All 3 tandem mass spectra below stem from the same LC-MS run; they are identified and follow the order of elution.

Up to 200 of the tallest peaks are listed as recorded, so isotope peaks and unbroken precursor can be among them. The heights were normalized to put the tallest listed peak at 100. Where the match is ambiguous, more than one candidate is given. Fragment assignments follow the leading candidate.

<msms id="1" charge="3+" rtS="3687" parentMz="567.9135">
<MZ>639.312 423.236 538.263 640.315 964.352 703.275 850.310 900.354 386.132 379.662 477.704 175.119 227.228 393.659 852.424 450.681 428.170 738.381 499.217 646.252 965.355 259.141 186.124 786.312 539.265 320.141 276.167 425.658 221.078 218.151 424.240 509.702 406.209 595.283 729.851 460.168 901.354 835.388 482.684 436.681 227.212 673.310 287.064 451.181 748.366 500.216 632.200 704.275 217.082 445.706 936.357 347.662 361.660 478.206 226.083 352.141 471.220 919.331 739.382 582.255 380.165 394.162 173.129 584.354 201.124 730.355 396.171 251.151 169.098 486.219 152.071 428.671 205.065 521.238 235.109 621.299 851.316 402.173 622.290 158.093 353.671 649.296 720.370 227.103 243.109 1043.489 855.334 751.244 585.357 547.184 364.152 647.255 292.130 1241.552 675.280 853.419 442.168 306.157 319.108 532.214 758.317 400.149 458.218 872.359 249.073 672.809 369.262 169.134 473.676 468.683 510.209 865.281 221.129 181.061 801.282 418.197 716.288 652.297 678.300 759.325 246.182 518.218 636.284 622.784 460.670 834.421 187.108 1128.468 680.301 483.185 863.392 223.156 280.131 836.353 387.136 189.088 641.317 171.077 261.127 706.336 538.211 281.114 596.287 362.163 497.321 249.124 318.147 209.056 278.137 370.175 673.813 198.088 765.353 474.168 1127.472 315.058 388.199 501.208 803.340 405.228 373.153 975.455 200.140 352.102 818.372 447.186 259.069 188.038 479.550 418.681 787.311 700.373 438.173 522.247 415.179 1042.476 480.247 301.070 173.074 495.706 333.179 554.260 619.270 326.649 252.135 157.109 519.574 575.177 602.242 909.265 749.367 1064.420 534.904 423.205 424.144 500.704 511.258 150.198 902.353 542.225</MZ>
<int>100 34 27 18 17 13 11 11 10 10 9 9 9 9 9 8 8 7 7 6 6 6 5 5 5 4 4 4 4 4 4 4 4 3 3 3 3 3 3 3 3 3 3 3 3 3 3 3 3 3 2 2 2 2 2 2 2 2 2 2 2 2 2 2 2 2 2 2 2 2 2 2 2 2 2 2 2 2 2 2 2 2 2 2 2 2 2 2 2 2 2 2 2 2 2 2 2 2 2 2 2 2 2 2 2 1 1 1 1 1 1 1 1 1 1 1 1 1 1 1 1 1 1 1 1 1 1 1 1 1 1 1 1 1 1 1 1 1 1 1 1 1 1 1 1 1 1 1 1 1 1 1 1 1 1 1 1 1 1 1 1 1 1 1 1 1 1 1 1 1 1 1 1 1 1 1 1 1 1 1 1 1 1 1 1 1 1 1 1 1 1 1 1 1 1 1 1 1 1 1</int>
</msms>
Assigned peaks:
m/z 175.119: y1
m/z 276.167: y2
m/z 423.236: y3
m/z 538.263: y4
m/z 639.312: y5
m/z 738.381: y6
m/z 852.424: y7
m/z 249.073: b2
m/z 386.132: b3
m/z 499.217: b4
m/z 646.252: b5
m/z 703.275: b6
m/z 352.141: b6++
m/z 850.310: b7
m/z 425.658: b7++
m/z 964.352: b8
m/z 482.684: b8++
m/z 532.214: b9++
m/z 157.109: y1-H2O
m/z 158.093: y1-NH3
m/z 259.141: y2-NH3
m/z 405.228: y3-H2O
m/z 406.209: y3-NH3
m/z 521.238: y4-NH3
m/z 621.299: y5-H2O
m/z 622.290: y5-NH3
m/z 720.370: y6-H2O
m/z 418.197: y7-NH3++
m/z 582.255: b5-CH4SO
m/z 786.312: b7-CH4SO
m/z 900.354: b8-CH4SO
m/z 473.676: b8-H2O++
m/z 474.168: b8-NH3++
m/z 221.078: a2
m/z 471.220: a4
m/z 675.280: a6
m/z 936.357: a8
m/z 173.129: internal VT-CO
m/z 189.088: internal TD-CO
m/z 201.124: internal VT
m/z 205.065: internal M[+15.9949]G
m/z 217.082: internal TD
m/z 221.129: internal FT-CO
m/z 223.156: internal HL-CO
m/z 249.124: internal FT
m/z 251.151: internal HL
m/z 259.069: internal C[+45.9877]H-CO
m/z 261.127: internal LM[+15.9949]
m/z 287.064: internal C[+45.9877]H
m/z 318.147: internal LM[+15.9949]G
m/z 319.108: internal GM[+15.9949]N
m/z 352.102: internal M[+15.9949]GM[+15.9949]
m/z 364.152: internal TDF
m/z 400.149: internal C[+45.9877]HL
m/z 547.184: internal C[+45.9877]HLM[+15.9949]
m/z 387.136: b3 iso1
m/z 424.240: y3 iso1
m/z 483.185: b8++ iso1
m/z 500.216: b4 iso1
m/z 539.265: y4 iso1
m/z 640.315: y5 iso1
m/z 641.317: y5 iso2
m/z 647.255: b5 iso1
m/z 704.275: b6 iso1
m/z 739.382: y6 iso1
m/z 787.311: b7-CH4SO iso1
m/z 851.316: b7 iso1
m/z 901.354: b8-CH4SO iso1
m/z 902.353: b8-CH4SO iso2
m/z 965.355: b8 iso1
Likeliest peptide: VC[+45.9877]HLM[+15.9949]GM[+15.9949]NVTDFTR
Est. probability: 90%

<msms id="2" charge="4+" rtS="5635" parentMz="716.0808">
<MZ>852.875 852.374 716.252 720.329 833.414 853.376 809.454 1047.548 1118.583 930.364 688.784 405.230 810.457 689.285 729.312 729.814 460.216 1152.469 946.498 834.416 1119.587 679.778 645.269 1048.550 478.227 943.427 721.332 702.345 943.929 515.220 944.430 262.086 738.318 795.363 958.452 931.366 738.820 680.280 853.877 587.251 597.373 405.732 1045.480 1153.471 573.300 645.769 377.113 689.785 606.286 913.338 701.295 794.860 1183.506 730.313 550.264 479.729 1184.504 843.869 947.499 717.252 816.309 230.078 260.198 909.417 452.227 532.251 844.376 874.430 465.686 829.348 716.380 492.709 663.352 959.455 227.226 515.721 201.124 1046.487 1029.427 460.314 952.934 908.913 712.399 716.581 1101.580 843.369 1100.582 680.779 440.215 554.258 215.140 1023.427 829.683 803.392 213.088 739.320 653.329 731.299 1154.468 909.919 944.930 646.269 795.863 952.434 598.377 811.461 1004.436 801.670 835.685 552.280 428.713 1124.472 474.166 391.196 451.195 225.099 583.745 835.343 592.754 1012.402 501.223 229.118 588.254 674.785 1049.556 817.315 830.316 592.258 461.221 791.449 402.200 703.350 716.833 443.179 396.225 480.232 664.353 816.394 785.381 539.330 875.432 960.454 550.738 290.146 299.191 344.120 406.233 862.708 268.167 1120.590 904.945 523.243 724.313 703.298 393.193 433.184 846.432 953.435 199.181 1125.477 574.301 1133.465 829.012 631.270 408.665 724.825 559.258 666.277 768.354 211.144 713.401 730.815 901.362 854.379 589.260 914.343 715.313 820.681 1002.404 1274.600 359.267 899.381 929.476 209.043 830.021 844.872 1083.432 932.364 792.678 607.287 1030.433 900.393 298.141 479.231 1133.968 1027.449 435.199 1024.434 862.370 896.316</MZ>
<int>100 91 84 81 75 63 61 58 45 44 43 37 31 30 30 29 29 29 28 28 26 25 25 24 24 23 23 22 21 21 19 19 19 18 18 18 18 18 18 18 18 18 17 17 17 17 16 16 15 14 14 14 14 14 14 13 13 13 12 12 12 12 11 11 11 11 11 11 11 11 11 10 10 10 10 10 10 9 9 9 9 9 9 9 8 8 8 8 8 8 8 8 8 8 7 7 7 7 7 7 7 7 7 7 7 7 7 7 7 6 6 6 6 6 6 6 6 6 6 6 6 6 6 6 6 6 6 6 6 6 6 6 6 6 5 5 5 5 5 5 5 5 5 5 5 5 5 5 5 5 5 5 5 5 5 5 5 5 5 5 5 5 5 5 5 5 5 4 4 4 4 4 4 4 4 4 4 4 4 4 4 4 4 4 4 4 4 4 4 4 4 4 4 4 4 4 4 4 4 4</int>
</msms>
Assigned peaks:
m/z 260.198: y2
m/z 359.267: y3
m/z 460.314: y4
m/z 597.373: y5
m/z 299.191: y5++
m/z 712.399: y6
m/z 809.454: y7
m/z 405.230: y7++
m/z 958.452: y8
m/z 479.729: y8++
m/z 1045.480: y9
m/z 523.243: y9++
m/z 460.216: b4
m/z 573.300: b5
m/z 702.345: b6
m/z 803.392: b7
m/z 402.200: b7++
m/z 874.430: b8
m/z 1023.427: b9
m/z 1152.469: b10
m/z 645.269: b11++
m/z 688.784: b12++
m/z 738.318: b13++
m/z 794.860: b14++
m/z 852.374: b15++
m/z 908.913: b16++
m/z 606.286: b16+++
m/z 952.434: b17++
m/z 791.449: y7-H2O
m/z 396.225: y7-H2O++
m/z 785.381: b7-H2O
m/z 393.193: b7-H2O++
m/z 428.713: b8-H2O++
m/z 679.778: b12-H2O++
m/z 729.312: b13-H2O++
m/z 843.369: b15-H2O++
m/z 943.427: b17-H2O++
m/z 846.432: a8
m/z 1124.472: a10
m/z 201.124: internal LS
m/z 213.088: internal PD
m/z 225.099: internal HS
m/z 229.118: internal DI
m/z 451.195: internal PDHT
m/z 550.264: internal PDHTV
m/z 663.352: internal PDHTVI
m/z 405.732: y7++ iso1
m/z 406.233: y7++ iso2
m/z 461.221: b4 iso1
m/z 480.232: y8++ iso1
m/z 574.301: b5 iso1
m/z 598.377: y5 iso1
m/z 645.769: b11++ iso1
m/z 646.269: b11++ iso2
m/z 664.353: internal PDHTVI iso1
m/z 680.280: b12-H2O++ iso1
m/z 680.779: b12-H2O++ iso2
m/z 689.285: b12++ iso1
m/z 689.785: b12++ iso2
m/z 703.350: b6 iso1
m/z 713.401: y6 iso1
m/z 729.814: b13-H2O++ iso1
m/z 730.313: b13-H2O++ iso2
m/z 730.815: b13-H2O++ iso3
m/z 738.820: b13++ iso1
m/z 739.320: b13++ iso2
m/z 795.363: b14++ iso1
m/z 795.863: b14++ iso2
m/z 810.457: y7 iso1
m/z 811.461: y7 iso2
m/z 843.869: b15-H2O++ iso1
m/z 844.376: b15-H2O++ iso2
m/z 844.872: b15-H2O++ iso3
m/z 852.875: b15++ iso1
m/z 853.376: b15++ iso2
m/z 853.877: b15++ iso3
m/z 875.432: b8 iso1
m/z 909.417: b16++ iso1
m/z 909.919: b16++ iso2
m/z 943.929: b17-H2O++ iso1
m/z 944.430: b17-H2O++ iso2
m/z 944.930: b17-H2O++ iso3
m/z 952.934: b17++ iso1
m/z 953.435: b17++ iso2
m/z 959.455: y8 iso1
m/z 960.454: y8 iso2
m/z 1024.434: b9 iso1
m/z 1046.487: y9 iso1
m/z 1125.477: a10 iso1
m/z 1153.471: b10 iso1
m/z 1154.468: b10 iso2
Likeliest peptide: RSTDIETAC[+45.9877]EHSVLDLSC[+45.9877]PDHTVIK
Est. probability: 90%
Further peaks fit a co-eluting peptide: NM(+15.99)DPLNDNVATLLNQSTDR/3 at m/z 716.34, with b2 262.086, y2 290.146, b3 377.113, y3 391.196, b4 474.166, y4 478.227, b5 587.251, b6 701.295, y6 720.329, y7 833.414, b8 930.364, y8 946.498, b9 1029.427, y9 1047.548, y10 1118.583

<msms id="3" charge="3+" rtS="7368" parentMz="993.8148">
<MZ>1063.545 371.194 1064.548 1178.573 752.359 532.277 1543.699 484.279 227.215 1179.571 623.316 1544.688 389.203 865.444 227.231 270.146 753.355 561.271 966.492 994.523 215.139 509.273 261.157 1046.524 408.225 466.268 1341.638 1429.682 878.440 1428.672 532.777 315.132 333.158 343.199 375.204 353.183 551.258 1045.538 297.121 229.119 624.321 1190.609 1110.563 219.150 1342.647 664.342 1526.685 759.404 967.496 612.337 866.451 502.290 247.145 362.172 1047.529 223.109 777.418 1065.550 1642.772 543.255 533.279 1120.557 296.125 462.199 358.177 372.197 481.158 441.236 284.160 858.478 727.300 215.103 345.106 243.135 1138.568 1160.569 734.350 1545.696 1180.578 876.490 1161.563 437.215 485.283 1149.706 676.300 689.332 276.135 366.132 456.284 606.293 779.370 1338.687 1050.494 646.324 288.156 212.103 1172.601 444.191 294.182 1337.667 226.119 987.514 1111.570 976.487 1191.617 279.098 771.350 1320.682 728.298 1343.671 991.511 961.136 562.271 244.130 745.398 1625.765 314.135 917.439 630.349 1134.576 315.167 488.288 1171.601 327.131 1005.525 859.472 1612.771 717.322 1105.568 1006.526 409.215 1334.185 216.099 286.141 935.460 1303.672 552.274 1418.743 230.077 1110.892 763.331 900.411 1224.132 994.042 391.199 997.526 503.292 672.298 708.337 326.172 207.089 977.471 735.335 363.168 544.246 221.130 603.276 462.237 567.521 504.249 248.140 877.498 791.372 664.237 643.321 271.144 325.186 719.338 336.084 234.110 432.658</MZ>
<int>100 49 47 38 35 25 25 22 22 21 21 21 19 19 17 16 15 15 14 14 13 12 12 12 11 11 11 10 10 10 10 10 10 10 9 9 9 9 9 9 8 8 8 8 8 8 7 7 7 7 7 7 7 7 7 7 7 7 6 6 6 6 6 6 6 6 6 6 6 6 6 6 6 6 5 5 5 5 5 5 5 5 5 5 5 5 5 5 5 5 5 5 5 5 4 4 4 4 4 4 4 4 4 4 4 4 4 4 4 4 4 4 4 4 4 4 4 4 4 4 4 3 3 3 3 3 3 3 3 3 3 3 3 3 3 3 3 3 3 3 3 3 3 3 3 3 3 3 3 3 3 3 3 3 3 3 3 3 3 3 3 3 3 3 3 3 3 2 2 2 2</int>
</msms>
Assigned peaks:
m/z 261.157: y2
m/z 408.225: y3
m/z 509.273: y4
m/z 623.316: y5
m/z 752.359: y6
m/z 865.444: y7
m/z 966.492: y8
m/z 1063.545: y9
m/z 532.277: y9++
m/z 1178.573: y10
m/z 1341.638: y11
m/z 1428.672: y12
m/z 1543.699: y13
m/z 1642.772: y14
m/z 288.156: b3
m/z 389.203: b4
m/z 502.290: b5
m/z 630.349: b6
m/z 777.418: b7
m/z 876.490: b8
m/z 1005.525: b9
m/z 1190.609: b11
m/z 1337.667: b12
m/z 244.130: y2-NH3
m/z 391.199: y3-NH3
m/z 606.293: y5-NH3
m/z 734.350: y6-H2O
m/z 735.335: y6-NH3
m/z 1046.524: y9-NH3
m/z 1160.569: y10-H2O
m/z 270.146: b3-H2O
m/z 371.194: b4-H2O
m/z 484.279: b5-H2O
m/z 612.337: b6-H2O
m/z 759.404: b7-H2O
m/z 858.478: b8-H2O
m/z 987.514: b9-H2O
m/z 1172.601: b11-H2O
m/z 1418.743: b13-H2O
m/z 215.103: internal VD
m/z 215.139: internal LT
m/z 216.099: internal NT
m/z 219.150: internal FV-CO
m/z 229.119: internal VE
m/z 243.135: internal IE
m/z 247.145: internal FV
m/z 248.140: internal QF-CO
m/z 276.135: internal QF
m/z 279.098: internal YD
m/z 286.141: internal VEG
m/z 296.125: internal DPT-H2O
m/z 297.121: internal EGQ-H2O
m/z 314.135: internal DPT
m/z 315.132: internal EGQ
m/z 325.186: internal TIQ-H2O
m/z 333.158: internal GQF
m/z 343.199: internal TIQ
m/z 362.172: internal FVD
m/z 363.168: internal NTF
m/z 366.132: internal DSY
m/z 375.204: internal QFV
m/z 441.236: internal PTIE
m/z 456.284: internal LTIQ
m/z 462.199: internal EGQF
m/z 481.158: internal DSYD
m/z 488.288: internal IQFV
m/z 504.249: internal QFVE
m/z 372.197: b4-H2O iso1
m/z 485.283: b5-H2O iso1
m/z 503.292: b5 iso1
m/z 532.777: y9++ iso1
m/z 533.279: y9++ iso2
m/z 624.321: y5 iso1
m/z 866.451: y7 iso1
m/z 877.498: b8 iso1
m/z 967.496: y8 iso1
m/z 1006.526: b9 iso1
m/z 1047.529: y9-NH3 iso1
m/z 1064.548: y9 iso1
m/z 1065.550: y9 iso2
m/z 1161.563: y10-H2O iso1
m/z 1179.571: y10 iso1
m/z 1180.578: y10 iso2
m/z 1191.617: b11 iso1
m/z 1342.647: y11 iso1
m/z 1429.682: y12 iso1
Likeliest peptide: SSLTIQFVEGQFVDSYDPTIENTFNK
Est. probability: 99%

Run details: This one is from Danio rerio. Proteins were proteolysed with trypsin. Tandem mass spectra were obtained by HCD.